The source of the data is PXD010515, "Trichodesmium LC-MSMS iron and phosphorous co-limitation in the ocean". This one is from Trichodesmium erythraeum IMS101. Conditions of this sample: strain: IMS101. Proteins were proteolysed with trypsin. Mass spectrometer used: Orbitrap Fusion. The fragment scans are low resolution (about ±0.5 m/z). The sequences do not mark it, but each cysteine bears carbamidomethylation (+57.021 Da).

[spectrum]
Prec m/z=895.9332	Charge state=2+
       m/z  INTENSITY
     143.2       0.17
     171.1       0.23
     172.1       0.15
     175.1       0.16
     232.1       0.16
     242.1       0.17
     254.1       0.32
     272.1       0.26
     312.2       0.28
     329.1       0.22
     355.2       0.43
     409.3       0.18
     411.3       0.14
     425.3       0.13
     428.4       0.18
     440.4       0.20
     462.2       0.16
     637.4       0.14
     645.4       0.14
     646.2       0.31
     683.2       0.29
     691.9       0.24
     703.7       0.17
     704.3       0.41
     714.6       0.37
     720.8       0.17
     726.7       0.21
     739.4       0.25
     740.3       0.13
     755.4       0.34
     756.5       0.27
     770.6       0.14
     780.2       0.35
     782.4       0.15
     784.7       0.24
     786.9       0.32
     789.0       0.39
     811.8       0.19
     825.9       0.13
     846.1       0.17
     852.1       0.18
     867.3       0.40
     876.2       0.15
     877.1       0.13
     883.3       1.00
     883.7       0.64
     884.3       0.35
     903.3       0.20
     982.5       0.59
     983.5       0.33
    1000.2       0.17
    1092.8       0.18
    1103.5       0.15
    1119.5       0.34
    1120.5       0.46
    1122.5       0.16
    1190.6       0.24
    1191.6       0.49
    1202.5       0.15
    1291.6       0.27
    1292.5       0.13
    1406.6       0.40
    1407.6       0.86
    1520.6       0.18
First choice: GITIN[Deamidated]TAHVEYETEGR, medium, 70%
Precursor neutral mass: 1789.852 Da
Marked peaks:
- 175.1: y1
- 232.1: y2
- 462.2: y4
- 883.3: y7
- 982.5: y8
- 1119.5: y9
- 1190.6: y10
- 1291.6: y11
- 646.2: y11++
- 1406.6: y12
- 704.3: y12++
- 867.3: y15++
- 171.1: b2
- 272.1: b3
- 637.4: y11-H2O++
- 254.1: b3-H2O
- 143.2: a2
- 983.5: y8 iso1
- 1292.5: y11 iso1